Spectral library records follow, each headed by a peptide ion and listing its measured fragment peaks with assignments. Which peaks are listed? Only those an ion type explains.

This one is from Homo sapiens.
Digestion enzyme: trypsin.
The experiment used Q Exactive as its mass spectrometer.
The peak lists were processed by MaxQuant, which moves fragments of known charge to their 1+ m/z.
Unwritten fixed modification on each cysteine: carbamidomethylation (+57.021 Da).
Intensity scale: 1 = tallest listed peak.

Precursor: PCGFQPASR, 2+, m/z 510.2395
-----
- 190.065;0.01 <int CG-CO>
- 205.098;0.01 <int GF>
- 218.059;0.09 <int CG>
- 230.096;0.21 <a2>
- 245.124;0.03 <y2-NH3>
- 256.130;0.02 <int PAS>
- 258.091;0.15 <b2>
- 262.151;0.03 <y2>
- 276.134;0.01 <int FQ>
- 315.112;0.08 <b3>
- 316.162;0.02 <y3-NH3>
- 365.127;0.13 <int CGF>
- 413.214;0.20 <y4-NH3>
- 430.242;0.43 <y4>
- 434.184;0.04 <a4>
- 462.182;0.02 <b4>
- 493.187;0.03 <int CGFQ>
- 540.288;0.02 <y5-H2O>
- 541.273;0.07 <y5-NH3>
- 558.301;0.13 <y5>
- 590.241;0.03 <b5>
- 705.371;0.12 <y6>
- 745.367;0.02 <y7-NH3>
- 762.389;0.76 <y7>
- 904.417;0.01 <y8-H2O>
- 905.397;0.05 <y8-NH3>
- 922.420;1.00 <y8>
-----
Chance of being right: 0.99

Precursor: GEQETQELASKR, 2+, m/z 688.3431
-----
- 187.071;0.21 <b2>
- 212.104;0.07 <int TQ-H2O>
- 216.134;0.04 <int SK>
- 230.113;0.17 <int TQ>
- 240.097;0.17 <int EQ-H2O>
- 258.108;0.22 <int EQ>
- 286.187;0.04 <y2-NH3>
- 297.121;0.03 <b3-H2O>
- 303.212;0.03 <y2>
- 315.130;0.19 <b3>
- 341.146;0.12 <int QET-H2O>
- 359.155;0.09 <int QET>
- 373.218;0.04 <y3-NH3>
- 390.244;0.18 <y3>
- 407.231;0.02 <y7-H2O²⁺>
- 444.172;0.05 <b4>
- 457.752;0.04 <y8-H2O²⁺>
- 461.284;0.34 <y4>
- 574.367;0.47 <y5>
- 586.308;0.14 <y10-H2O²⁺>
- 586.803;0.16 <y10-NH3²⁺>
- 685.397;0.04 <y6-H2O>
- 686.388;0.03 <y6-NH3>
- 703.412;0.48 <y6>
- 813.457;0.03 <y7-H2O>
- 814.444;0.21 <y7-NH3>
- 831.468;0.55 <y7>
- 915.492;0.05 <y8-NH3>
- 932.516;1.00 <y8>
- 1043.550;0.11 <y9-H2O>
- 1044.540;0.10 <y9-NH3>
- 1061.556;0.76 <y9>
- 1189.616;0.14 <y10>
-----
Chance of being right: 0.99